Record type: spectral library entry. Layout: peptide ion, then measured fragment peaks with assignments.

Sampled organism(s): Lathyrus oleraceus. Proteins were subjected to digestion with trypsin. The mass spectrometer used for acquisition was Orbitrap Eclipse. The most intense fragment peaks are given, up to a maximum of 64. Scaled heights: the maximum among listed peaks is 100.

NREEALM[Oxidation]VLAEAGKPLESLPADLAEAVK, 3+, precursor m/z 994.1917
120.0808 (10) 129.1017 (41)(y1-H2O) 136.0757 (13) 147.1131 (11)(y1) 183.1485 (12)
185.1652 (22) 186.1236 (25) 201.0862 (11) 201.1234 (15) 213.1601 (15)
219.1334 (18) 227.1029 (58) 257.1621 (11)(int AGK) 284.1255 (12)(int PAD) 298.1399 (88)
312.2298 (26) 333.9606 (9) 340.1879 (11)(int PLE) 411.2234 (26) 480.2363 (23)(b8²⁺)
499.2587 (13) 572.2960 (11)(b10²⁺) 600.2719 (10)(b5) 629.3513 (30) 630.3575 (53)
686.4049 (10) 708.3652 (13) 713.3541 (12)(b6) 823.4285 (11) 860.3961 (15)(b7)
884.1600 (10) 895.4875 (13)(y9-H2O) 913.4987 (75)(y9) 925.4910 (12)(b17-H2O²⁺) 926.5175 (16)
930.4966 (13) 931.4989 (33) 959.4603 (27)(b8) 972.8658 (21)(p-CH4SO³⁺) 973.1984 (91)
976.5120 (12) 988.5294 (23)(p-NH3³⁺) 1008.5388 (12) 1025.5457 (13)(b19-H2O²⁺) 1034.5355 (22)(b19²⁺)
1057.5580 (13) 1072.5490 (31)(b9) 1113.6035 (11)(y11) 1143.5918 (12)(b10) 1144.5713 (17)
1226.6093 (15) 1242.6550 (16)(y12) 1244.6273 (16)(a11) 1272.6150 (36)(b11) 1323.6462 (11)
1339.6830 (18) 1341.6877 (16) 1343.6536 (24)(b12) 1355.7335 (12)(y13) 1356.7323 (14)(y13 isotope)
1357.7157 (18) 1358.7078 (23) 1400.6848 (24)(b13) 1452.8029 (100)(y14)
Posterior probability: 99%